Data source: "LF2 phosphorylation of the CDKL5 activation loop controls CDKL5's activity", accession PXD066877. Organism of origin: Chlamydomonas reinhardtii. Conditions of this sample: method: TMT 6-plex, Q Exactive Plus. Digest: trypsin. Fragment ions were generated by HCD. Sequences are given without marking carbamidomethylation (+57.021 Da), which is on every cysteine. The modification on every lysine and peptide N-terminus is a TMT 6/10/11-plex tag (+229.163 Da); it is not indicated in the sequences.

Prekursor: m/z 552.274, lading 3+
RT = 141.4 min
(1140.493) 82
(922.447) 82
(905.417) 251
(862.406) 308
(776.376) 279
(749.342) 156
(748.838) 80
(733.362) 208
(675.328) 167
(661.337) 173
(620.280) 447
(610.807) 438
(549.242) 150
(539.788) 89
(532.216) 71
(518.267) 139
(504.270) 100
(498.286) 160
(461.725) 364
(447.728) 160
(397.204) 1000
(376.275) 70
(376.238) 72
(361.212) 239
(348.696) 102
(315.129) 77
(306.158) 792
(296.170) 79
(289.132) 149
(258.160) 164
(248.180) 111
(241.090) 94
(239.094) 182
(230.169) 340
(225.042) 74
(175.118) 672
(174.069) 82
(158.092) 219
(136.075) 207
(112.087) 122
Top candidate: ERYDEIANEMR - 0.99
Modifications: only the fixed ones | Calculated mass: 1653.7984 Da | Intensity explained: 79% | Precursor neutral mass: 1653.800 Da | Stretches of unproven order: E1-R2, Y3-D4
Matched peaks:
m/z 175.118: y1
m/z 306.158: y2
m/z 549.242: y4
m/z 620.280: y5
m/z 733.362: y6
m/z 862.406: y7
m/z 1140.493: y9
m/z 258.160: b2++
m/z 397.204: b4++
m/z 922.447: b5
m/z 461.725: b5++
m/z 518.267: b6++
m/z 610.807: b8++
m/z 675.328: b9++
m/z 158.092: y1-NH3
m/z 289.132: y2-NH3
m/z 532.216: y4-NH3
m/z 498.286: b2-NH3
m/z 776.376: b4-NH3
m/z 905.417: b5-NH3
m/z 315.129: internal-ANE
m/z 112.087: immonium R-NH3
m/z 136.075: immonium Y
m/z 230.169: whole tag